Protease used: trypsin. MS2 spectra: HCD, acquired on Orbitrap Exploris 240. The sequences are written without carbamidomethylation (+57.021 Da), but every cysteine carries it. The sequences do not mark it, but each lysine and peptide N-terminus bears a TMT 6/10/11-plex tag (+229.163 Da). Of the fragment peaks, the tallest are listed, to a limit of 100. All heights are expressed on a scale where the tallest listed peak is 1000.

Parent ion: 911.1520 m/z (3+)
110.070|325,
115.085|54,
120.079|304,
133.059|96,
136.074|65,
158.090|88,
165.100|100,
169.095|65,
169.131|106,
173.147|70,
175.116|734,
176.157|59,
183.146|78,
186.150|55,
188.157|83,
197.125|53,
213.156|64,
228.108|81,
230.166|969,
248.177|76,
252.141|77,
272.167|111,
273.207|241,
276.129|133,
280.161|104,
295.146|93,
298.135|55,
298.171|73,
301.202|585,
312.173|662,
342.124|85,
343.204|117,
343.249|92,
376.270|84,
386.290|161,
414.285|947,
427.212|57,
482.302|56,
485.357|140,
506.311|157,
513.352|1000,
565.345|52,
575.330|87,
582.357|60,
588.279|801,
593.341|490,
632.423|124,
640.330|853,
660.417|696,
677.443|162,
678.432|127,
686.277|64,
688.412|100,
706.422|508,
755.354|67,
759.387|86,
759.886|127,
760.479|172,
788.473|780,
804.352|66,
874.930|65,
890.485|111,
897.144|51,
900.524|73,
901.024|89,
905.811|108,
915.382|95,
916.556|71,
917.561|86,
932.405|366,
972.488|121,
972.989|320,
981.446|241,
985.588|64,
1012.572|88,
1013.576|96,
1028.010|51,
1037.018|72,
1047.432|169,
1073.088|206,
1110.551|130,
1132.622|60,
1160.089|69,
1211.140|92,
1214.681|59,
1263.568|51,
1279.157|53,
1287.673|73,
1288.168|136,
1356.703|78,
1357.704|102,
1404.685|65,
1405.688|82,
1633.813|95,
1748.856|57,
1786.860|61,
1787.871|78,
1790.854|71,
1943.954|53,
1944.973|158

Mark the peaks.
{"y1": 175.12, "y2": 312.17, "y4": 588.28, "y6": 804.35, "y7": 932.41, "y8": 1047.43, "y9": 1404.69, "y10++": 759.39, "y14++": 972.49, "b1": 301.20, "b2": 414.29, "b3": 513.35, "b4": 660.42, "b5": 788.47, "b9": 1214.68, "b12++": 900.52, "b18++": 1279.16, "y1-NH3": 158.09, "y2-NH3": 295.15, "y5-NH3": 686.28, "y7-NH3": 915.38, "y15-NH3++": 1028.01, "a1": 273.21, "a2": 386.29, "a3": 485.36, "a4": 632.42, "a5": 760.48, "int. PV-CO": 169.13, "int. PV": 197.13, "int. LV": 213.16, "int. FQ": 276.13, "int. PVT-H2O": 280.16, "int. PVT": 298.17, "int. PVTE": 427.21, "Imm-H": 110.07, "Imm-F": 120.08, "whole tag": 230.17, "y10++ isotope": 759.89, "b12++ isotope": 901.02, "y9 isotope": 1405.69}

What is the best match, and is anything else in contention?
- ALVFQPVTELKDQTDFEHR: 99%